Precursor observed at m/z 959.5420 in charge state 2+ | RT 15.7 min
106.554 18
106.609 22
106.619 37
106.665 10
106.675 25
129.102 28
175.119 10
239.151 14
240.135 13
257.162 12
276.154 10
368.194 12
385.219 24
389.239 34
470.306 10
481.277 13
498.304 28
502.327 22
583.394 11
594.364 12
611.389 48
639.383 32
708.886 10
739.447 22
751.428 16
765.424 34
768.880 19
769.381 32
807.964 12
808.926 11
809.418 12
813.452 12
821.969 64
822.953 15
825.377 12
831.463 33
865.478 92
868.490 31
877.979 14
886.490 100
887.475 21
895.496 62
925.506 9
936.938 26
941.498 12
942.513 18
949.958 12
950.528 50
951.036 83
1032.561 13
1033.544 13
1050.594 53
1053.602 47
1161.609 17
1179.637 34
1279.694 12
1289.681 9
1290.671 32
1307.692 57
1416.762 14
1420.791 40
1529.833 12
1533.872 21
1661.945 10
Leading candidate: KQQLIQEGKPEHLLEK (0.99)
Modifications: none; Formula: C85H144N24O26; Calculated monoisotopic mass: 1917.0684 Da; Protein: Elongation factor Ts (tsf, B2UPX5); Species: Akkermansia muciniphila; Measured neutral mass: 1917.069 Da; Cleavage: one end was not made by the enzyme; Stretches of unproven order: P10-E11
Peak labels: 276.15 is y2; 389.24 is y3; 502.33 is y4; 639.38 is y5; 865.48 is y7; 1050.59 is y9; 1179.64 is y10; 1307.69 is y11; 1420.79 is y12; 1533.87 is y13; 1661.95 is y14; 831.46 is y14^2; 895.50 is y15^2; 257.16 is b2; 385.22 is b3; 498.30 is b4; 611.39 is b5; 739.45 is b6; 868.49 is b7; 925.51 is b8; 1053.60 is b9; 1279.69 is b11; 1416.76 is b12; 708.89 is b12^2; 1529.83 is b13; 765.42 is b13^2; 821.97 is b14^2; 886.49 is b15^2; 129.10 is y1-18; 1289.68 is y11-18; 1290.67 is y11-17; 822.95 is y14-17^2; 239.15 is b2-18; 240.14 is b2-17; 368.19 is b3-17; 481.28 is b4-17; 594.36 is b5-17; 813.45 is b14-17^2; 877.98 is b15-17^2; 470.31 is a4; 583.39 is a5; 950.53 is precursor-18^2; 951.04 is precursor-17^2

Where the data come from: Organism of origin: Akkermansia muciniphila ATCC BAA-835. Conditions of this sample: strain: MucT (ATCC BAA-835); material: cells; medium: basal medium; treatment: vehicle control; time: 21 h. enzyme=trypsin. For these measurements the instrument was Orbitrap Exploris 480 and fragmentation was done by HCD.